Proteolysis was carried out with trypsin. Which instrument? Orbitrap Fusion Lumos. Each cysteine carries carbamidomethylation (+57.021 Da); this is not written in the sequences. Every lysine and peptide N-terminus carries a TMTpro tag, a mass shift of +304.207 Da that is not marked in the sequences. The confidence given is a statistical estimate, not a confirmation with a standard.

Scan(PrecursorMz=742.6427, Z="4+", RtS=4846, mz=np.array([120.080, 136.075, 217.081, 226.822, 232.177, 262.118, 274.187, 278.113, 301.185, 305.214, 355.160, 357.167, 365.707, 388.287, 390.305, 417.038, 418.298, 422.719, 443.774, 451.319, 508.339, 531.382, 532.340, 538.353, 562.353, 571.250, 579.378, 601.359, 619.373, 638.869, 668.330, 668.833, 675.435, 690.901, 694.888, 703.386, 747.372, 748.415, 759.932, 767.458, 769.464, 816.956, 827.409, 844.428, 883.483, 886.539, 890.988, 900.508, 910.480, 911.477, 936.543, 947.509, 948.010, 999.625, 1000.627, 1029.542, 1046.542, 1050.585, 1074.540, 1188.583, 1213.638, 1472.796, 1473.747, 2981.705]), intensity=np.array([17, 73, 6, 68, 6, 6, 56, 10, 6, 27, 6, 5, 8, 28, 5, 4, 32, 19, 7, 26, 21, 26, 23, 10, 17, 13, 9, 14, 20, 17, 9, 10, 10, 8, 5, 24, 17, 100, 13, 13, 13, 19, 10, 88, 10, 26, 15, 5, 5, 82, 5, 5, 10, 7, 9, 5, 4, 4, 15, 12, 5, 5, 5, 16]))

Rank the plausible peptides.
LNSEYYNFNLEKPPFNDVR
Estimated probability: 0.99

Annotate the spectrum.
b4: 748.415
y7: 844.428
b5: 911.477
Y immonium: 136.075
y2: 274.187
b1: 418.298
intact tag: 305.214
y9^2: 703.386
b2: 532.340
b3: 619.373
y7^2: 422.719
y11^2: 816.956
y6: 747.372
y8^2: 638.869
internal EK: 562.353
F immonium: 120.080
b6: 1074.540
b3-H2O: 601.359
internal PPFND: 571.250
y10^2: 759.932
b7: 1188.583
internal YN: 278.113
a5: 883.483
internal LEK: 675.435
y7-NH3: 827.409
y13^2+i: 948.010
internal NF: 262.118
internal SE: 217.081
y13^2: 947.509
a1: 390.305
a6: 1046.542

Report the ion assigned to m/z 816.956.
m/z 816.956 = y11^2; the last 11 residues (NLEKPPFNDVR), charge 2+.

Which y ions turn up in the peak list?
y2, y6, y7, y8, y9, y10, y11 and y13.